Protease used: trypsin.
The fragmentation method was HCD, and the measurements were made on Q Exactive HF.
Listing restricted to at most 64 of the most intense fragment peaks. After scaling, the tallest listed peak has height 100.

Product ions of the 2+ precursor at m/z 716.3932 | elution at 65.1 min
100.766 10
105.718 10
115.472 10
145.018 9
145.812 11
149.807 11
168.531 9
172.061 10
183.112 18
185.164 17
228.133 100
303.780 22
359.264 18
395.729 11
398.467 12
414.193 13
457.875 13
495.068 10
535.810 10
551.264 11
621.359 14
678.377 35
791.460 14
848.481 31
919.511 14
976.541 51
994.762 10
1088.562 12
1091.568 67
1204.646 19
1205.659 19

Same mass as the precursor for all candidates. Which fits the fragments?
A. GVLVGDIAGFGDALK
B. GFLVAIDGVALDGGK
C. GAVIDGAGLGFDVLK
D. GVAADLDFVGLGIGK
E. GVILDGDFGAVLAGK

C. The number of matched b and y ions is 0 for A, 0 for B, 10 for C, 3 for D and 0 for E.

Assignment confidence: firm
Peak identities: 359.264 -> y3+, 621.359 -> y5+, 678.377 -> y6+, 791.460 -> y7+, 848.481 -> y8+, 919.511 -> y9+, 976.541 -> y10+, 1091.568 -> y11+, 1204.646 -> y12+, 228.133 -> b3+, 1205.659 -> y12+ M+1